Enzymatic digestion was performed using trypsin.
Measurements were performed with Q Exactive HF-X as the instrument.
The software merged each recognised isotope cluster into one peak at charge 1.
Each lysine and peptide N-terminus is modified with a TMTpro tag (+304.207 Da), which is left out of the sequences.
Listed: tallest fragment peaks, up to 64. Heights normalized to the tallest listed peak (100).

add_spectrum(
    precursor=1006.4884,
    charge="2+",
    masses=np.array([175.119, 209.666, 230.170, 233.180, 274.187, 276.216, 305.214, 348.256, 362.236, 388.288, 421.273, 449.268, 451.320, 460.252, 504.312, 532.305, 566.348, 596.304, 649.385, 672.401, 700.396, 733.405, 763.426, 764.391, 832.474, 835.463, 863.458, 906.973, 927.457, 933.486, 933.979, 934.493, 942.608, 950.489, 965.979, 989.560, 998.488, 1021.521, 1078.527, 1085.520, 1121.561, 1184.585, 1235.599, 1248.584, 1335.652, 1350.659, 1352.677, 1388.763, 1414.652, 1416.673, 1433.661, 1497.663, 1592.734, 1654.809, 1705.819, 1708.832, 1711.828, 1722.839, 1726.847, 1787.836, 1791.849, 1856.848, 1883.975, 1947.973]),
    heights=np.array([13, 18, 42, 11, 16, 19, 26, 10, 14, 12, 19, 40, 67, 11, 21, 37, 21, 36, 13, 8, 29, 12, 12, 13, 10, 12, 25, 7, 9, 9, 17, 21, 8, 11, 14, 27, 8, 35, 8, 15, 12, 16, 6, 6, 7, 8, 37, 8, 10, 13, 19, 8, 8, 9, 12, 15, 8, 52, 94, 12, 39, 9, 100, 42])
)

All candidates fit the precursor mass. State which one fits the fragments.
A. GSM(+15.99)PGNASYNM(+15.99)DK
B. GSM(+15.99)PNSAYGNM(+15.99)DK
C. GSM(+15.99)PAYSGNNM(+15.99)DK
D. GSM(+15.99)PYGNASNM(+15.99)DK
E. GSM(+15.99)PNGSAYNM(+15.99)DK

Best fit: C
Count of matched b and y ions: 6 for A, 6 for B, 11 for C, 6 for D and 6 for E.

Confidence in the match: firm, 99%
Ion assignments:
451.32,y1
566.35,y2
998.49,y6
1085.52,y7
1248.58,y8
1416.67,y10
362.24,b1
449.27,b2
596.30,b3
764.39,b5
927.46,b6
649.39,y3-CH4SO
763.43,y4-CH4SO
934.49,y6-CH4SO
1021.52,y7-CH4SO
1184.59,y8-CH4SO
1352.68,y10-CH4SO
532.31,b3-CH4SO
700.40,b5-CH4SO
863.46,b6-CH4SO
950.49,b7-CH4SO
1121.56,b9-CH4SO
1235.60,b10-CH4SO
1497.66,b12-CH4SO
421.27,a2
305.21,intact tag